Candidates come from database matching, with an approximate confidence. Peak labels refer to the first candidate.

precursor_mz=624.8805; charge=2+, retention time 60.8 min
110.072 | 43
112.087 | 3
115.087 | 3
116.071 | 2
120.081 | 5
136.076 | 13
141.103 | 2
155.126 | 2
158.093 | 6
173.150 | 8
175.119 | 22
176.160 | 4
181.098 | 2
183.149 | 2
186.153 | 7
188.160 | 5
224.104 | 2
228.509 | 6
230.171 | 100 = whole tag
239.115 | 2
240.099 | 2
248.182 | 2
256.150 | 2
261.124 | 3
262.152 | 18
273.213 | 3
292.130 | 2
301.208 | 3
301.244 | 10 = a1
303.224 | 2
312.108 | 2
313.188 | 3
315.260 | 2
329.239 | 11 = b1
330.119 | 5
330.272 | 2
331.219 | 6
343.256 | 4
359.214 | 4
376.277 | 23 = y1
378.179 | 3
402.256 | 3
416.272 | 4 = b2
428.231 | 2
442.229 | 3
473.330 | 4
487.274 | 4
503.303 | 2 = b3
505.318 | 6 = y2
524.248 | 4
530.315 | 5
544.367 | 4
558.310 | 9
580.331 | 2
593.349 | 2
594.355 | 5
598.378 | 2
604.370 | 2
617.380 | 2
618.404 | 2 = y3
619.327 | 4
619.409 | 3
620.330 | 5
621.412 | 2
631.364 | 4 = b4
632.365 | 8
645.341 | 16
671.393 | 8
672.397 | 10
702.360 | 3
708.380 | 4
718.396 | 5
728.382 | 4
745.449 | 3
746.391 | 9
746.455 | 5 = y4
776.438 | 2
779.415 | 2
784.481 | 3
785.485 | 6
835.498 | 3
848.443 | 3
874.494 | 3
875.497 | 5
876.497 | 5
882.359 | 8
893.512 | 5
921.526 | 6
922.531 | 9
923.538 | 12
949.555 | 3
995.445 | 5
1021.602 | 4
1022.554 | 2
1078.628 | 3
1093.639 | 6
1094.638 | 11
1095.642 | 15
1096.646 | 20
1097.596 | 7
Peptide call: [+229.1629]-VSSQLEK[+229.1629]
How sure: fairly confident
Mass error: -2.1 ppm
Explained intensity: 25%
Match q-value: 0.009

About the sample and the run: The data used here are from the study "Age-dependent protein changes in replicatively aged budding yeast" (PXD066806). In terms of species, the sample is from Saccharomyces cerevisiae. The sample: strain: BY4743 (diploid); material: isolated nuclei. Digestion enzyme: trypsin. Acquisition instrument: Q Exactive.